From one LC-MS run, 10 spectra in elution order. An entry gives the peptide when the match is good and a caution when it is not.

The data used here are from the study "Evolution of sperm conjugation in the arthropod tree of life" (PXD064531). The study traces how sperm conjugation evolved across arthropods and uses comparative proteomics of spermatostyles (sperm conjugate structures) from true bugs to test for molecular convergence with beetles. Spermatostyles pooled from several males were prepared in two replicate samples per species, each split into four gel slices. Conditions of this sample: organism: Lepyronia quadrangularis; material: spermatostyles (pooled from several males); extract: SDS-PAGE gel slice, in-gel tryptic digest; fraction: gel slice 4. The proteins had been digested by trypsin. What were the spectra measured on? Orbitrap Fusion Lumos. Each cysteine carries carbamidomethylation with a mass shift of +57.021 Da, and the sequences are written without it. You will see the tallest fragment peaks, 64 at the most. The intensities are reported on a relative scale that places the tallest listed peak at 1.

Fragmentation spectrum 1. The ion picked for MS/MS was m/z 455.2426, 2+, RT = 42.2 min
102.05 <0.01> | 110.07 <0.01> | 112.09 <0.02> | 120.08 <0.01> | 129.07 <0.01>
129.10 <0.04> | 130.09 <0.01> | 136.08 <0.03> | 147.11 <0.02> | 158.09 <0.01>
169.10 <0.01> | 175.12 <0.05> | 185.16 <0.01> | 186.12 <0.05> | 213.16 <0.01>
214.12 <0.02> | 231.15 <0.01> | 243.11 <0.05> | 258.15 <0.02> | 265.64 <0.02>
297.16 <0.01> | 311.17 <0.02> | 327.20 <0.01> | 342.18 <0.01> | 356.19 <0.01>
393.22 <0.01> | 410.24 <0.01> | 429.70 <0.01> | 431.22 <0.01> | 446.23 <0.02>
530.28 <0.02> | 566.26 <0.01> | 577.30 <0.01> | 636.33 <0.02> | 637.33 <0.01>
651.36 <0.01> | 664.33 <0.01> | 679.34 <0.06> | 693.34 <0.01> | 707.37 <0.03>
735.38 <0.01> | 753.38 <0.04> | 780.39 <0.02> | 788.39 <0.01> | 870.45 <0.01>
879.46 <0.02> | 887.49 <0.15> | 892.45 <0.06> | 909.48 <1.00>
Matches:
1) NVLVESAR with a sodium ion in place of a proton (+21.982 Da) (unlocalised) - 40%
2) none of these - 60%
Precursor neutral mass: 908.471 Da
Labelled peaks:
102.05 <0.01> (unknown) | 110.07 <0.01> (unknown) | 112.09 <0.02> (R-17 immonium) | 120.08 <0.01> (unknown) | 129.07 <0.01> (unknown)
129.10 <0.04> (unknown) | 130.09 <0.01> (unknown) | 136.08 <0.03> (unknown) | 147.11 <0.02> (unknown) | 158.09 <0.01> (y1-17)
169.10 <0.01> (unknown) | 175.12 <0.05> (y1) | 185.16 <0.01> (unknown) | 186.12 <0.05> (a2) | 213.16 <0.01> (unknown)
214.12 <0.02> (b2) | 231.15 <0.01> (unknown) | 243.11 <0.05> (unknown) | 258.15 <0.02> (unknown) | 265.64 <0.02> (unknown)
297.16 <0.01> (unknown) | 311.17 <0.02> (unknown) | 327.20 <0.01> (b3) | 342.18 <0.01> (unknown) | 356.19 <0.01> (unknown)
393.22 <0.01> (unknown) | 410.24 <0.01> (unknown) | 429.70 <0.01> (unknown) | 431.22 <0.01> (unknown) | 446.23 <0.02> (parent-18(2+))
530.28 <0.02> (unknown) | 566.26 <0.01> (y5-17) | 577.30 <0.01> (b5) | 636.33 <0.02> (a6) | 637.33 <0.01> (unknown)
651.36 <0.01> (unknown) | 664.33 <0.01> (b6) | 679.34 <0.06> (y6-17) | 693.34 <0.01> (unknown) | 707.37 <0.03> (unknown)
735.38 <0.01> (unknown) | 753.38 <0.04> (unknown) | 780.39 <0.02> (unknown) | 788.39 <0.01> (unknown) | 870.45 <0.01> (unknown)
879.46 <0.02> (unknown) | 887.49 <0.15> (unknown) | 892.45 <0.06> (unknown) | 909.48 <1.00> (parent)

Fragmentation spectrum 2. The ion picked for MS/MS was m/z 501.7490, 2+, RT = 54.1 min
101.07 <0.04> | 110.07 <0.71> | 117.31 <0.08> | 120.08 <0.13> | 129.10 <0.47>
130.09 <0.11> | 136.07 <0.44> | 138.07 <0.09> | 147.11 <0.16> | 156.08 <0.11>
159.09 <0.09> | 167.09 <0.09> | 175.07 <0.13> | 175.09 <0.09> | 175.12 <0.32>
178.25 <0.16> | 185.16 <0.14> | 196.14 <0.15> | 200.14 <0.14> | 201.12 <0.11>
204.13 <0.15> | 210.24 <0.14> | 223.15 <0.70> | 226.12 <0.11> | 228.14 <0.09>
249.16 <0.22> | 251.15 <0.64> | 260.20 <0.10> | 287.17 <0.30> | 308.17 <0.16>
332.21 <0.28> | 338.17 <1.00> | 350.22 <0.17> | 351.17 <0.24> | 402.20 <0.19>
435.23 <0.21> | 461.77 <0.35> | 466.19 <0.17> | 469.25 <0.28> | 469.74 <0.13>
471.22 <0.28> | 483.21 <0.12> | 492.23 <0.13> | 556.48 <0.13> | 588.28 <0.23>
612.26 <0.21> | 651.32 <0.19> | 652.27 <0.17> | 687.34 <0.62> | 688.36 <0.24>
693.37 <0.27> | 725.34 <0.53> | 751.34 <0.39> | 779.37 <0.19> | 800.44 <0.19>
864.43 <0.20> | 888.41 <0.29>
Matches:
1) HLVDGSMSR at M+1 - 95%
Precursor neutral mass: 1001.483 Da (M+1 peak)
Labelled peaks:
101.07 <0.04> (unknown) | 110.07 <0.71> (H immonium) | 117.31 <0.08> (unknown) | 120.08 <0.13> (unknown) | 129.10 <0.47> (unknown)
130.09 <0.11> (unknown) | 136.07 <0.44> (unknown) | 138.07 <0.09> (unknown) | 147.11 <0.16> (unknown) | 156.08 <0.11> (unknown)
159.09 <0.09> (unknown) | 167.09 <0.09> (unknown) | 175.07 <0.13> (unknown) | 175.09 <0.09> (unknown) | 175.12 <0.32> (y1)
178.25 <0.16> (unknown) | 185.16 <0.14> (unknown) | 196.14 <0.15> (unknown) | 200.14 <0.14> (unknown) | 201.12 <0.11> (unknown)
204.13 <0.15> (unknown) | 210.24 <0.14> (unknown) | 223.15 <0.70> (a2) | 226.12 <0.11> (unknown) | 228.14 <0.09> (unknown)
249.16 <0.22> (unknown) | 251.15 <0.64> (b2) | 260.20 <0.10> (unknown) | 287.17 <0.30> (unknown) | 308.17 <0.16> (unknown)
332.21 <0.28> (b3-18) | 338.17 <1.00> (unknown) | 350.22 <0.17> (b3) | 351.17 <0.24> (unknown) | 402.20 <0.19> (unknown)
435.23 <0.21> (unknown) | 461.77 <0.35> (unknown) | 466.19 <0.17> (unknown) | 469.25 <0.28> (unknown) | 469.74 <0.13> (unknown)
471.22 <0.28> (unknown) | 483.21 <0.12> (unknown) | 492.23 <0.13> (unknown) | 556.48 <0.13> (unknown) | 588.28 <0.23> (unknown)
612.26 <0.21> (unknown) | 651.32 <0.19> (unknown) | 652.27 <0.17> (y6) | 687.34 <0.62> (unknown) | 688.36 <0.24> (unknown)
693.37 <0.27> (unknown) | 725.34 <0.53> (unknown) | 751.34 <0.39> (y7) | 779.37 <0.19> (unknown) | 800.44 <0.19> (unknown)
864.43 <0.20> (y8) | 888.41 <0.29> (unknown)

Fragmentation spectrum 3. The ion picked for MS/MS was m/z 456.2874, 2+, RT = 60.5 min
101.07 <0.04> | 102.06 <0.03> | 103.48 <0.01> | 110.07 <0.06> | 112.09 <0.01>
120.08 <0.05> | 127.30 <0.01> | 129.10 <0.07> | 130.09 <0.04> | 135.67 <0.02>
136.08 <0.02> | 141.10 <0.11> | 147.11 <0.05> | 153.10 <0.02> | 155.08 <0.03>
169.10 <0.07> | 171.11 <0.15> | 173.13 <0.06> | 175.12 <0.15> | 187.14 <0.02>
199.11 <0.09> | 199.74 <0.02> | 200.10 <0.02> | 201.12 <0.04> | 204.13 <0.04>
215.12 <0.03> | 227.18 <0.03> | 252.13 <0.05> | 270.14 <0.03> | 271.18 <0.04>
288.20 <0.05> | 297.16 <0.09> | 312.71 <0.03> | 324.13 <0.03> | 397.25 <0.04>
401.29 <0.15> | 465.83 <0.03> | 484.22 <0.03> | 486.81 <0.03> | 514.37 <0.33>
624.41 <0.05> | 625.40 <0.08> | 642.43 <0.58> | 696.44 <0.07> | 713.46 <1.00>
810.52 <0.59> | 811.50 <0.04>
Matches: no peptide assigned
Precursor neutral mass: 910.560 Da

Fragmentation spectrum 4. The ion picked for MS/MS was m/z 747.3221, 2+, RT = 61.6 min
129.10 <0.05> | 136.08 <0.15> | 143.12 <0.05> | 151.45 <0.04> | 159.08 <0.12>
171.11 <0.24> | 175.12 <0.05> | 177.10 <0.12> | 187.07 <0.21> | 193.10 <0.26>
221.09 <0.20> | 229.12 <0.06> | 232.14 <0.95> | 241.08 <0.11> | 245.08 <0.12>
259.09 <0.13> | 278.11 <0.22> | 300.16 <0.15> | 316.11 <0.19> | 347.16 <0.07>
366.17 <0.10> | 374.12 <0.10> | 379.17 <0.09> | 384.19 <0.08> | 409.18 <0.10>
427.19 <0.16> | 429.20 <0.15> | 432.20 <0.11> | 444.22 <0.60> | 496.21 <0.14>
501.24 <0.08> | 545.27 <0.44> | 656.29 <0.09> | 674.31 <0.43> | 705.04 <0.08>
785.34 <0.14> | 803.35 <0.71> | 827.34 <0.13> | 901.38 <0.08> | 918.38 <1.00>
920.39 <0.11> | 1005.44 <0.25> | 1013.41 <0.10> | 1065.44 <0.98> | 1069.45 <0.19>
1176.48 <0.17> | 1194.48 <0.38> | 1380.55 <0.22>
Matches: no confident match
Precursor neutral mass: 1492.630 Da

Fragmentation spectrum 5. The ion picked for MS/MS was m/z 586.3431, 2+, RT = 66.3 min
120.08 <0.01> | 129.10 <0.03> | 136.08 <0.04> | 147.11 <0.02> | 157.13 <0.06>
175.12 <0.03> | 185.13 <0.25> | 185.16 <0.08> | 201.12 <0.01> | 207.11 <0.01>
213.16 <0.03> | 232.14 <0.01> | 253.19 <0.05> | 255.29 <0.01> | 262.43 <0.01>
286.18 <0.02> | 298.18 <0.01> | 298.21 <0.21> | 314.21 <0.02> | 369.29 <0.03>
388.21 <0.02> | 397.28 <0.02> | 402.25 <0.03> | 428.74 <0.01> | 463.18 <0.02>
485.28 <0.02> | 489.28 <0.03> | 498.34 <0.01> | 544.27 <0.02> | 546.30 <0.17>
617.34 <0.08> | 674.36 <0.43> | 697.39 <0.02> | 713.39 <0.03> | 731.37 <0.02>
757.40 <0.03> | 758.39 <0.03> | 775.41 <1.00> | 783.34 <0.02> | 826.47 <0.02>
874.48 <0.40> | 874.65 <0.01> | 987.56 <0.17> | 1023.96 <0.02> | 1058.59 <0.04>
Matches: no confident match
Precursor neutral mass: 1170.672 Da

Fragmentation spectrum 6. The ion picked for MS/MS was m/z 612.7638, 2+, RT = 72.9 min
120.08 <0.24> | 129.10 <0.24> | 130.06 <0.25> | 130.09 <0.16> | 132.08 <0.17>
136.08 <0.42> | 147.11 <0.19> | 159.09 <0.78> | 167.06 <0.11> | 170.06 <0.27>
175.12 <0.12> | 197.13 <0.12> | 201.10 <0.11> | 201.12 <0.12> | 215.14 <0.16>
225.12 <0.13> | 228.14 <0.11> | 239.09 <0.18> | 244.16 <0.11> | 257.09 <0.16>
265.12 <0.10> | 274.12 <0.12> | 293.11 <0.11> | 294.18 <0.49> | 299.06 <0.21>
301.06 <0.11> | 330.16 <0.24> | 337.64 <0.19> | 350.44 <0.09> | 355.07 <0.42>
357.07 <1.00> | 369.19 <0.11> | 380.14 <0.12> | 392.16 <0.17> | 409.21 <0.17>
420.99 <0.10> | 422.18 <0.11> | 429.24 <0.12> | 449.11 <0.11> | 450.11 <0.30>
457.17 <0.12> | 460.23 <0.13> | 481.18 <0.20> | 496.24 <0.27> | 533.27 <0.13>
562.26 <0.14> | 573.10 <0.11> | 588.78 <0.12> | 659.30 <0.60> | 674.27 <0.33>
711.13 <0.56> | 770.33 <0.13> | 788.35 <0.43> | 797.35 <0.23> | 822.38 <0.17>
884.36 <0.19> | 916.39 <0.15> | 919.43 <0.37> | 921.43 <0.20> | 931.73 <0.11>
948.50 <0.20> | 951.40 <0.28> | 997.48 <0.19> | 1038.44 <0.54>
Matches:
1) WSYEYSDFK - 99%
Precursor neutral mass: 1223.513 Da; Termini: one end was not made by the enzyme
Labelled peaks:
120.08 <0.24> (F immonium) | 129.10 <0.24> (y1-18) | 130.06 <0.25> (unknown) | 130.09 <0.16> (y1-17) | 132.08 <0.17> (unknown)
136.08 <0.42> (Y immonium) | 147.11 <0.19> (y1) | 159.09 <0.78> (W immonium) | 167.06 <0.11> (unknown) | 170.06 <0.27> (unknown)
175.12 <0.12> (unknown) | 197.13 <0.12> (unknown) | 201.10 <0.11> (unknown) | 201.12 <0.12> (unknown) | 215.14 <0.16> (unknown)
225.12 <0.13> (unknown) | 228.14 <0.11> (unknown) | 239.09 <0.18> (unknown) | 244.16 <0.11> (unknown) | 257.09 <0.16> (unknown)
265.12 <0.10> (unknown) | 274.12 <0.12> (b2) | 293.11 <0.11> (unknown) | 294.18 <0.49> (y2) | 299.06 <0.21> (unknown)
301.06 <0.11> (unknown) | 330.16 <0.24> (unknown) | 337.64 <0.19> (unknown) | 350.44 <0.09> (unknown) | 355.07 <0.42> (unknown)
357.07 <1.00> (unknown) | 369.19 <0.11> (unknown) | 380.14 <0.12> (internal SYE) | 392.16 <0.17> (unknown) | 409.21 <0.17> (y3)
420.99 <0.10> (unknown) | 422.18 <0.11> (unknown) | 429.24 <0.12> (unknown) | 449.11 <0.11> (unknown) | 450.11 <0.30> (unknown)
457.17 <0.12> (unknown) | 460.23 <0.13> (unknown) | 481.18 <0.20> (unknown) | 496.24 <0.27> (y4) | 533.27 <0.13> (unknown)
562.26 <0.14> (unknown) | 573.10 <0.11> (unknown) | 588.78 <0.12> (unknown) | 659.30 <0.60> (y5) | 674.27 <0.33> (unknown)
711.13 <0.56> (unknown) | 770.33 <0.13> (y6-18) | 788.35 <0.43> (y6) | 797.35 <0.23> (unknown) | 822.38 <0.17> (unknown)
884.36 <0.19> (unknown) | 916.39 <0.15> (unknown) | 919.43 <0.37> (unknown) | 921.43 <0.20> (unknown) | 931.73 <0.11> (unknown)
948.50 <0.20> (unknown) | 951.40 <0.28> (unknown) | 997.48 <0.19> (unknown) | 1038.44 <0.54> (y8)

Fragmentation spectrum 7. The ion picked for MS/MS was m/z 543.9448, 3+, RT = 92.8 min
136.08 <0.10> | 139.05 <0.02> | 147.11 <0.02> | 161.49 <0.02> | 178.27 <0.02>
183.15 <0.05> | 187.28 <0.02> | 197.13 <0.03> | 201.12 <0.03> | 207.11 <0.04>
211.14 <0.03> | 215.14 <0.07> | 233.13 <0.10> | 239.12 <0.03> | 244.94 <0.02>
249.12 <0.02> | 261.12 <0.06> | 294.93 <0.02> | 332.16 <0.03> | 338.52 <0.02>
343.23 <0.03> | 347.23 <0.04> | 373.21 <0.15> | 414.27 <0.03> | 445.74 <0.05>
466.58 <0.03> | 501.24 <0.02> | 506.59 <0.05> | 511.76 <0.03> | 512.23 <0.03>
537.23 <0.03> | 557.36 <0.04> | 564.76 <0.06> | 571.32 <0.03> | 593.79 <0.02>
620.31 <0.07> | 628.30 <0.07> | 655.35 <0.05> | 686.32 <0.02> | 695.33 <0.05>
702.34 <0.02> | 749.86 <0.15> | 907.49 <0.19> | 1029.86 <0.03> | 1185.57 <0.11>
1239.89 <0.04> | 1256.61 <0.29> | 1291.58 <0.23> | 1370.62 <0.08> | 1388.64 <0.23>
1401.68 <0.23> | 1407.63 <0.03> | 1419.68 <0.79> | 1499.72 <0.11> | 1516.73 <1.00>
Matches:
1) LPYAYDALQPIISK plus a calcium ion in place of two protons (+37.947 Da), site not determined - 90%
Precursor neutral mass: 1628.813 Da
Labelled peaks:
136.08 <0.10> (Y immonium) | 139.05 <0.02> (unknown) | 147.11 <0.02> (y1) | 161.49 <0.02> (unknown) | 178.27 <0.02> (unknown)
183.15 <0.05> (a2) | 187.28 <0.02> (unknown) | 197.13 <0.03> (unknown) | 201.12 <0.03> (internal IS) | 207.11 <0.04> (unknown)
211.14 <0.03> (b2) | 215.14 <0.07> (unknown) | 233.13 <0.10> (internal PY-28) | 239.12 <0.03> (unknown) | 244.94 <0.02> (unknown)
249.12 <0.02> (unknown) | 261.12 <0.06> (internal PY) | 294.93 <0.02> (unknown) | 332.16 <0.03> (internal PYA) | 338.52 <0.02> (unknown)
343.23 <0.03> (unknown) | 347.23 <0.04> (y3) | 373.21 <0.15> (unknown) | 414.27 <0.03> (unknown) | 445.74 <0.05> (unknown)
466.58 <0.03> (unknown) | 501.24 <0.02> (unknown) | 506.59 <0.05> (unknown) | 511.76 <0.03> (y9(2+)) | 512.23 <0.03> (unknown)
537.23 <0.03> (unknown) | 557.36 <0.04> (y5) | 564.76 <0.06> (unknown) | 571.32 <0.03> (unknown) | 593.79 <0.02> (unknown)
620.31 <0.07> (y11-17(2+)) | 628.30 <0.07> (unknown) | 655.35 <0.05> (unknown) | 686.32 <0.02> (unknown) | 695.33 <0.05> (unknown)
702.34 <0.02> (unknown) | 749.86 <0.15> (y13-18(2+)) | 907.49 <0.19> (unknown) | 1029.86 <0.03> (unknown) | 1185.57 <0.11> (y10)
1239.89 <0.04> (unknown) | 1256.61 <0.29> (y11) | 1291.58 <0.23> (unknown) | 1370.62 <0.08> (unknown) | 1388.64 <0.23> (unknown)
1401.68 <0.23> (y12-18) | 1407.63 <0.03> (unknown) | 1419.68 <0.79> (y12) | 1499.72 <0.11> (y13-17) | 1516.73 <1.00> (y13)

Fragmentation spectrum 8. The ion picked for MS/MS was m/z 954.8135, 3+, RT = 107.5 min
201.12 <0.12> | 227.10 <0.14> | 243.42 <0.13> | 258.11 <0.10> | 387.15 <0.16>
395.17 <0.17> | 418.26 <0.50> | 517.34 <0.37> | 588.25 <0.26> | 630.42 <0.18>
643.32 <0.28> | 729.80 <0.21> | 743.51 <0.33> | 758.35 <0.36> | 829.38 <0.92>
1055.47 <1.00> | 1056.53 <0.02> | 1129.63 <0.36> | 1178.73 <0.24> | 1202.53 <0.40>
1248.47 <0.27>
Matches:
1) YAAIH[Oxidation]ADAPEFVDMSVEQEILVTGIK - 35%
2) none of these - 65%
Precursor neutral mass: 2861.419 Da
Labelled peaks:
201.12 <0.12> (y4-17(2+)) | 227.10 <0.14> (internal PE) | 243.42 <0.13> (unknown) | 258.11 <0.10> (internal EQ) | 387.15 <0.16> (unknown)
395.17 <0.17> (unknown) | 418.26 <0.50> (y4) | 517.34 <0.37> (y5) | 588.25 <0.26> (unknown) | 630.42 <0.18> (y6)
643.32 <0.28> (b6) | 729.80 <0.21> (unknown) | 743.51 <0.33> (y7) | 758.35 <0.36> (b7) | 829.38 <0.92> (b8)
1055.47 <1.00> (b10) | 1056.53 <0.02> (unknown) | 1129.63 <0.36> (y10) | 1178.73 <0.24> (unknown) | 1202.53 <0.40> (b11)
1248.47 <0.27> (unknown)

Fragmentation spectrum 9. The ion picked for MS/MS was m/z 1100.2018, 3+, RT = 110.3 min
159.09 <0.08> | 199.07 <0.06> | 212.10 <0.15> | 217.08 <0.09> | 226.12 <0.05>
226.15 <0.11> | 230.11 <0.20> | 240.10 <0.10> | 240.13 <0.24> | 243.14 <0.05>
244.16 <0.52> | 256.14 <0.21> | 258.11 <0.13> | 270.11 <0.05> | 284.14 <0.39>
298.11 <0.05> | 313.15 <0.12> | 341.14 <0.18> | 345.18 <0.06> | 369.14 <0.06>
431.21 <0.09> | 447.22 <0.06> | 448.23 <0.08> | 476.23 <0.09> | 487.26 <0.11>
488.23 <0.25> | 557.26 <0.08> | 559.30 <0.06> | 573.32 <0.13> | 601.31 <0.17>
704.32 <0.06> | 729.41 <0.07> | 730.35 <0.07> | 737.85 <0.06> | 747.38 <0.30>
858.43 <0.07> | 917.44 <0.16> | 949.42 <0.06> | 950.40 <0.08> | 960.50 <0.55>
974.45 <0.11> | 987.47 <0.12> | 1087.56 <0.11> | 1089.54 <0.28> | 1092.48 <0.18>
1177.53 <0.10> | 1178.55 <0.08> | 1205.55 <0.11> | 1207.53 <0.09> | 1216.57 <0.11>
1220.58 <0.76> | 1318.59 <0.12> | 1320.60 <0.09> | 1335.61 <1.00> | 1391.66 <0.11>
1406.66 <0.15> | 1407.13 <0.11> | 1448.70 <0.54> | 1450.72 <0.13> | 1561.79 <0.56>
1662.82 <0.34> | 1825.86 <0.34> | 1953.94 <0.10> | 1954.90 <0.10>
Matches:
1) AADVKPWFGIEQEYTLLDMEGRP[Oxidation]FGWPK at M+2 - 60%
2) AADVKPWFGIEQEYTLLDMEGRPFGW[Oxidation]PK at M+2 - 30%
The fragments leave the site open.
Precursor neutral mass: 3297.584 Da (M+2 peak)
Labelled peaks for the leading candidate:
159.09 <0.08> (W immonium) | 199.07 <0.06> (unknown) | 212.10 <0.15> (unknown) | 217.08 <0.09> (unknown) | 226.12 <0.05> (unknown)
226.15 <0.11> (y2-18) | 230.11 <0.20> (a3) | 240.10 <0.10> (b3-18) | 240.13 <0.24> (unknown) | 243.14 <0.05> (b5(2+))
244.16 <0.52> (y2) | 256.14 <0.21> (internal PW-28) | 258.11 <0.13> (b3) | 270.11 <0.05> (unknown) | 284.14 <0.39> (internal PW)
298.11 <0.05> (unknown) | 313.15 <0.12> (unknown) | 341.14 <0.18> (unknown) | 345.18 <0.06> (unknown) | 369.14 <0.06> (unknown)
431.21 <0.09> (internal PWF) | 447.22 <0.06> (internal FGIE) | 448.23 <0.08> (unknown) | 476.23 <0.09> (unknown) | 487.26 <0.11> (y4)
488.23 <0.25> (internal PWFG) | 557.26 <0.08> (unknown) | 559.30 <0.06> (internal KPWF) | 573.32 <0.13> (unknown) | 601.31 <0.17> (internal PWFGI)
704.32 <0.06> (unknown) | 729.41 <0.07> (unknown) | 730.35 <0.07> (y6-17) | 737.85 <0.06> (unknown) | 747.38 <0.30> (y6)
858.43 <0.07> (unknown) | 917.44 <0.16> (unknown) | 949.42 <0.06> (unknown) | 950.40 <0.08> (unknown) | 960.50 <0.55> (y8)
974.45 <0.11> (unknown) | 987.47 <0.12> (unknown) | 1087.56 <0.11> (unknown) | 1089.54 <0.28> (y9) | 1092.48 <0.18> (unknown)
1177.53 <0.10> (unknown) | 1178.55 <0.08> (unknown) | 1205.55 <0.11> (unknown) | 1207.53 <0.09> (unknown) | 1216.57 <0.11> (unknown)
1220.58 <0.76> (y10) | 1318.59 <0.12> (y11-17) | 1320.60 <0.09> (unknown) | 1335.61 <1.00> (y11) | 1391.66 <0.11> (unknown)
1406.66 <0.15> (y23(2+)) | 1407.13 <0.11> (unknown) | 1448.70 <0.54> (y12) | 1450.72 <0.13> (unknown) | 1561.79 <0.56> (y13)
1662.82 <0.34> (y14) | 1825.86 <0.34> (y15) | 1953.94 <0.10> (unknown) | 1954.90 <0.10> (y16)

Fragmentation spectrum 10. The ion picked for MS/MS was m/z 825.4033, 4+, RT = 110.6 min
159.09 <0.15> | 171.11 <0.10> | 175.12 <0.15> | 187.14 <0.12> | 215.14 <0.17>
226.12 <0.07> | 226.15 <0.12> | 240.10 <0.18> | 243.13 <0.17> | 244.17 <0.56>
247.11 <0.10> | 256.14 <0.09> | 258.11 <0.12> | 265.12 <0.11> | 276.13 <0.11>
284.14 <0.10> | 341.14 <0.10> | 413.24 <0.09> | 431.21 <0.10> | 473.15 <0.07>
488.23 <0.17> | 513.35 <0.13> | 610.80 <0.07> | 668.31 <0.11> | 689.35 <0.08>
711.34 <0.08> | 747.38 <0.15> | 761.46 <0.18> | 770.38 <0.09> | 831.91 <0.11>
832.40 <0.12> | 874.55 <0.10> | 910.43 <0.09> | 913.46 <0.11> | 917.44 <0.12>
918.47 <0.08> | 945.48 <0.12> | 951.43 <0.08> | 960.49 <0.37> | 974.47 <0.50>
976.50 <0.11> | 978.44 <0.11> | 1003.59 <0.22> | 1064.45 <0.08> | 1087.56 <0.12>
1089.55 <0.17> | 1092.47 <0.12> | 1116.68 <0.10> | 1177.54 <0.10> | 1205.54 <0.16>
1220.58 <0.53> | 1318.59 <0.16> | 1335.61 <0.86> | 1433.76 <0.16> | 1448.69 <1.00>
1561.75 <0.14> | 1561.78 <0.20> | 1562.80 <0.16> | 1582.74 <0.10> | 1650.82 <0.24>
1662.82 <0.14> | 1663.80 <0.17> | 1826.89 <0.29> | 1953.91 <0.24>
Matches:
1) AADVKPWFGIEQEYTLLDMEGRPFGW[Oxidation]PK at M+2 - 75%
2) AADVKPWFGIEQEYTLLDMEGRP[Oxidation]FGWPK at M+2 - 15%
The fragments leave the site open.
Precursor neutral mass: 3297.584 Da (M+2 peak)
Labelled peaks for the leading candidate:
159.09 <0.15> (W immonium) | 171.11 <0.10> (internal GI) | 175.12 <0.15> (unknown) | 187.14 <0.12> (internal TL-28) | 215.14 <0.17> (internal TL)
226.12 <0.07> (unknown) | 226.15 <0.12> (y2-18) | 240.10 <0.18> (b3-18) | 243.13 <0.17> (internal IE) | 244.17 <0.56> (y2)
247.11 <0.10> (internal YT-18) | 256.14 <0.09> (internal PW-28) | 258.11 <0.12> (b3) | 265.12 <0.11> (internal YT) | 276.13 <0.11> (unknown)
284.14 <0.10> (internal PW) | 341.14 <0.10> (unknown) | 413.24 <0.09> (unknown) | 431.21 <0.10> (internal PWF) | 473.15 <0.07> (unknown)
488.23 <0.17> (unknown) | 513.35 <0.13> (unknown) | 610.80 <0.07> (y10(2+)) | 668.31 <0.11> (y11(2+)) | 689.35 <0.08> (unknown)
711.34 <0.08> (unknown) | 747.38 <0.15> (y6) | 761.46 <0.18> (unknown) | 770.38 <0.09> (unknown) | 831.91 <0.11> (y14(2+))
832.40 <0.12> (unknown) | 874.55 <0.10> (unknown) | 910.43 <0.09> (unknown) | 913.46 <0.11> (y15(2+)) | 917.44 <0.12> (unknown)
918.47 <0.08> (unknown) | 945.48 <0.12> (unknown) | 951.43 <0.08> (unknown) | 960.49 <0.37> (y8) | 974.47 <0.50> (unknown)
976.50 <0.11> (unknown) | 978.44 <0.11> (unknown) | 1003.59 <0.22> (unknown) | 1064.45 <0.08> (unknown) | 1087.56 <0.12> (unknown)
1089.55 <0.17> (y9) | 1092.47 <0.12> (unknown) | 1116.68 <0.10> (unknown) | 1177.54 <0.10> (unknown) | 1205.54 <0.16> (unknown)
1220.58 <0.53> (y10) | 1318.59 <0.16> (y11-17) | 1335.61 <0.86> (y11) | 1433.76 <0.16> (unknown) | 1448.69 <1.00> (y12)
1561.75 <0.14> (unknown) | 1561.78 <0.20> (y13) | 1562.80 <0.16> (unknown) | 1582.74 <0.10> (unknown) | 1650.82 <0.24> (unknown)
1662.82 <0.14> (y14) | 1663.80 <0.17> (unknown) | 1826.89 <0.29> (unknown) | 1953.91 <0.24> (unknown)